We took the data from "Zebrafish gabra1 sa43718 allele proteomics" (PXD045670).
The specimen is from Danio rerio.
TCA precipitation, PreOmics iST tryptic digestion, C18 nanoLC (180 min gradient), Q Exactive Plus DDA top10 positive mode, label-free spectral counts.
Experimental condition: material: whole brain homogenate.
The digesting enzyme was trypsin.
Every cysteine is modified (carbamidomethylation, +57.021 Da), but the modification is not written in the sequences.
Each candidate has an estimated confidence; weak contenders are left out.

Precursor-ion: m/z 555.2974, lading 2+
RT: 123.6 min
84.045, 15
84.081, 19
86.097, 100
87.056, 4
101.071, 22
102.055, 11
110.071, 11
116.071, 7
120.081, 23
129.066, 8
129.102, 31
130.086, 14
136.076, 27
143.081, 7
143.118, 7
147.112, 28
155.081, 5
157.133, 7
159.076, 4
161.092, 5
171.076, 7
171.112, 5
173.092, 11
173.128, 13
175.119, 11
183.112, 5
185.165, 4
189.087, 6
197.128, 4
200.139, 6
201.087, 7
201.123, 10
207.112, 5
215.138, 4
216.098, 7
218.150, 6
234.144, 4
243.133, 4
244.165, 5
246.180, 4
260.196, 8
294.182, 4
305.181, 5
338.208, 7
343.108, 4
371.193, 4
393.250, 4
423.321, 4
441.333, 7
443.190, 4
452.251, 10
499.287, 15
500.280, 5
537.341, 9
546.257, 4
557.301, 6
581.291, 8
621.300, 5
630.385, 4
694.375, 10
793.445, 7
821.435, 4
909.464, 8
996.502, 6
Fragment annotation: y(1) +K 147.112; y(2) +S 234.144; y(3) +A 305.181; y(4) +F 452.251; y(5) +E 581.291; y(6) +L 694.375; y(8) +SQ 909.464; y(9) +S 996.502; b(2) +LS 201.123; y(1)-18 129.102; y(1)-17 130.086; b(2)-18 183.112; a(2) 173.128; internal QLE 371.193; immonium E-18 84.045; immonium K-17 84.081; immonium L/I 86.097; immonium Q 101.071; immonium E 102.055; immonium F 120.081
Call: LSSQLEFASK (very high)
Modified residues: none | Precursor mass error: +3.4 ppm | Intensity explained: 55% | Bond coverage: 8 of 9 | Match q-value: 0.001 | Precursor neutral mass: 1108.580 Da